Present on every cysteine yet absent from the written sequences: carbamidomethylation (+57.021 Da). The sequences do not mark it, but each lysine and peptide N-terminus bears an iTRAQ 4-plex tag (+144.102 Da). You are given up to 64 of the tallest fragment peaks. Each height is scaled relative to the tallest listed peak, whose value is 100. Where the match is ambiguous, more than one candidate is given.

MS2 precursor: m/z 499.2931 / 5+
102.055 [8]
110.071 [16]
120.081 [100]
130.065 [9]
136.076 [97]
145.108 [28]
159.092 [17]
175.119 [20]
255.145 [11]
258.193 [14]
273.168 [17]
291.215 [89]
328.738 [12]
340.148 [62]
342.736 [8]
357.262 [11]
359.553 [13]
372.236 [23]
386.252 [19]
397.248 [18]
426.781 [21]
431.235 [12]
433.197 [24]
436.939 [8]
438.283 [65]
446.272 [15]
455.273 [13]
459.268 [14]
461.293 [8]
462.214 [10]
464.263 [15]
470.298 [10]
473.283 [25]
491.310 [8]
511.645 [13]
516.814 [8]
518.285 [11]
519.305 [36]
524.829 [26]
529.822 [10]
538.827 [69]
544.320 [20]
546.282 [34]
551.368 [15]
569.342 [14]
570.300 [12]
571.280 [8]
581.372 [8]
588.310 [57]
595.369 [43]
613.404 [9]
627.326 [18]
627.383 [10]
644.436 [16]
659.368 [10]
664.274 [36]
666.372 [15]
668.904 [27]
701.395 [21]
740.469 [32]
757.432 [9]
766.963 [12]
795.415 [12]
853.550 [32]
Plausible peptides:
#1 NLKPPTHLFLTNYNLFK (high, 99%)
Mods: only the fixed ones
Formula: C111[13C]9H186N27[15N]3O27
Monoisotopic mass: 2491.4317 Da
Precursor error: -1.0 ppm
Share of listed intensity explained: 45%
Bond coverage: 9 of 16
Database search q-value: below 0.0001
Protein: Serine (or cysteine) peptidase inhibitor, clade A (alpha-1 antiproteinase, antitrypsin), member 16 (Serpina16, D3Z660)
Position in protein: 191-207
Organism: Mus musculus
Peak labels:
110.07 H immonium
120.08 F immonium
136.08 Y immonium
145.11 whole tag
291.22 y1
359.55 b7^3
372.24 b2
397.25 b8^3
438.28 y2
446.27 b9^3
461.29 b6-H2O^2
470.30 b6^2
529.82 b7-H2O^2
538.83 b7^2
551.37 y3
595.37 b8^2
644.44 b3
668.90 b9^2
766.96 b11-H2O^2

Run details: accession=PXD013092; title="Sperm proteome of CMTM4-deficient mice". Taxonomy: Mus musculus. Conditions of this sample: material: sperm; itraq mix: Cmtm4 knockout and wild type. The proteins had been digested by trypsin. Spectra from Q Exactive.